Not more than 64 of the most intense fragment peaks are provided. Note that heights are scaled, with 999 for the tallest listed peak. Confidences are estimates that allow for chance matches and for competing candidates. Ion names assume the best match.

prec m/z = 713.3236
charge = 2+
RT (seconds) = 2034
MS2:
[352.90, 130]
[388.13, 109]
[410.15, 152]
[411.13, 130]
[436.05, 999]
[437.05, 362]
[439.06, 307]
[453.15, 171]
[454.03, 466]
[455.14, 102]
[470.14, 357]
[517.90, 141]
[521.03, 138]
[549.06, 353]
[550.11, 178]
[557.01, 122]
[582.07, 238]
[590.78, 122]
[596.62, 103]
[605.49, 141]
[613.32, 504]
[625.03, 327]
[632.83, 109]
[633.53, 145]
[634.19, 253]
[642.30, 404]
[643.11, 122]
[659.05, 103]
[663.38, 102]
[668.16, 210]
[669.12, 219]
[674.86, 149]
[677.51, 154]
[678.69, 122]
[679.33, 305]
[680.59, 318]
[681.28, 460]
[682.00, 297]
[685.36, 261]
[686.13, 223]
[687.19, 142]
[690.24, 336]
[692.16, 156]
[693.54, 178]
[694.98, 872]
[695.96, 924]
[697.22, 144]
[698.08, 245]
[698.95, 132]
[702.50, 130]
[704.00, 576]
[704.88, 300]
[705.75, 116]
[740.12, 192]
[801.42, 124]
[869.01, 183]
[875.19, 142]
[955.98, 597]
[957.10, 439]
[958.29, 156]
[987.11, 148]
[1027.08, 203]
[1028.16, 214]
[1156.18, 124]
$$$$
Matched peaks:
y3 439.06
b5-17 453.15
b5 470.14
b6 557.01
y4 625.03
y10(2+) 642.30
b7-18 668.16
p-18(2+) 704.00
y5 740.12
y7 955.98
y7 isotope 957.10
b9 987.11
Top hit: AAQQASEDWYTR - 99%
Elemental formula: C61H88N18O22 | Calculated mass: 1424.6321 Da | Intensity explained: 24% | Bond coverage: 6 of 11 | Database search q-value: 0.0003

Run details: Proteins were proteolysed with trypsin. Fragmentation mode: CID. Fragment tolerance: 0.5 m/z.